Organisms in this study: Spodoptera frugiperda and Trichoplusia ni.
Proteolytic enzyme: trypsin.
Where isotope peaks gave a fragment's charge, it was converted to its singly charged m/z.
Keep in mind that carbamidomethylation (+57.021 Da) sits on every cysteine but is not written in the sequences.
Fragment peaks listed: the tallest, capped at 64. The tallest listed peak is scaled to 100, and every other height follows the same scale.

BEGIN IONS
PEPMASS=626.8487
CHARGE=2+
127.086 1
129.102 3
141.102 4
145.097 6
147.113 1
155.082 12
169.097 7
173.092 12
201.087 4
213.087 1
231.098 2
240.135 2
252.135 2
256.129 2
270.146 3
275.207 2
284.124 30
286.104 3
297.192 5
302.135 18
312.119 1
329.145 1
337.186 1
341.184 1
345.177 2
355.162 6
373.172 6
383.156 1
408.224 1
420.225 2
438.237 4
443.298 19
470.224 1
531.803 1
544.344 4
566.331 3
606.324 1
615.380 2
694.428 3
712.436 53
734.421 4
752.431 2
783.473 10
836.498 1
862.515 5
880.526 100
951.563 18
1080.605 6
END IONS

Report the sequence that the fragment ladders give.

The precursor at m/z 626.8487 with charge 2+ has a neutral mass of 1251.683 Da.

Take water plus a proton (19.018) as the start and read the y series from the C-terminus:
y1 147.113: +128.095 = K
y2 275.207: +128.094 = K
y4 443.298: +168.091 = a gap (could be A + P, in either order)
y5 544.344: +101.046 = T
y6 615.380: +71.036 = A
y7 712.436: +97.056 = P
y8 783.473: +71.037 = A
y9 880.526: +97.053 = P
y10 951.563: +71.037 = A
y11 1080.605: +129.042 = E
The whole peptide (MH+) lies 172.09 above the last y ion, matching a gap (could be A + T, in either order)

b ladder, read from the N-terminal end, beginning with a proton (1.007):
b2 173.092: +172.085 = a gap (could be A + T, in either order)
b3 302.135: +129.043 = E
b4 373.172: +71.037 = A
b5 470.224: +97.052 = P

That gives [172.085]EAPAPAT[168.091]KK; these steps do not settle the rest.

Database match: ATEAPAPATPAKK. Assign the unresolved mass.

Gap 172.085 -> AT (172.085)
Gap 168.091 -> PA (168.090)
Peptide mass: 1251.682 Da (calculated).

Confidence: secure, 99%
Peaks accounted for:
147.113: y1
275.207: y2
443.298: y4
544.344: y5
615.380: y6
712.436: y7
783.473: y8
880.526: y9
951.563: y10
1080.605: y11
173.092: b2
302.135: b3
373.172: b4
470.224: b5
129.102: y1-H2O
694.428: y7-H2O
862.515: y9-H2O
531.803: y11-H2O++
155.082: b2-H2O
284.124: b3-H2O
355.162: b4-H2O
145.097: a2
345.177: a4
141.102: internal AP-CO
169.097: internal AP
201.087: internal EA
213.087: internal TE-H2O
231.098: internal TE
240.135: internal APA
252.135: internal PAT-H2O
270.146: internal PAT
297.192: internal PAK
337.186: internal APAP
341.184: internal APAT
438.237: internal PAPAT
566.331: internal PATPAK